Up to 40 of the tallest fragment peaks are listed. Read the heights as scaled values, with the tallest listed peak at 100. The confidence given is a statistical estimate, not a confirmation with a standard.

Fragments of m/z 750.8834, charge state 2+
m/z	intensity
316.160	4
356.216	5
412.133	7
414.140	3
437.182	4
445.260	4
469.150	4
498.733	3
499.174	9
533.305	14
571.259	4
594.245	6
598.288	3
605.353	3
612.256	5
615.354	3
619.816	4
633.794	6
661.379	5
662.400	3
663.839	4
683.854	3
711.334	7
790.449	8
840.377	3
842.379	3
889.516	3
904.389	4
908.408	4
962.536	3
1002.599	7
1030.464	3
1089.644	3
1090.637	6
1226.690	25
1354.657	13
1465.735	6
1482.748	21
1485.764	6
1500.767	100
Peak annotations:
412.133 → b3
445.260 → y8^2+
499.174 → b4
533.305 → y5
594.245 → b5-18
598.288 → b10-17^2+
612.256 → b5
633.794 → b11-17^2+
711.334 → b6
790.449 → y7
840.377 → b7
889.516 → y8
1002.599 → y9
1089.644 → y10
1226.690 → y11
1354.657 → b12
1500.767 → precursor
Peptide: C(+57.02)NHSLVEKPFAAK
Estimated probability: 0.99
Modifications: carbamidomethylation on C1; Chemical formula: C66H105N19O19S; Monoisotopic mass: 1499.7555 Da; Error: -2.2 ppm; Explained intensity: 67%; Bonds covered: 8 of 12; From protein: Four and a half LIM domains protein 5 (FHL5, Q5TD97); Location: 72-84; Organism: Homo sapiens; Stretches of unproven order: C1-N2, P9-A12

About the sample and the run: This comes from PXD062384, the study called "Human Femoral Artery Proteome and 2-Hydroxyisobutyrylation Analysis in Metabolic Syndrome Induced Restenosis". Organism: Homo sapiens. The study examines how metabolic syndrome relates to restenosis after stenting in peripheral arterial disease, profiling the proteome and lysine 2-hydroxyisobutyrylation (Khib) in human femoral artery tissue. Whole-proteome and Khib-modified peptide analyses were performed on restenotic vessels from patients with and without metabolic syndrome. The digesting enzyme was trypsin. MS/MS acquired on timsTOF Pro. Charge deconvolution was applied to those fragments whose charge was readable.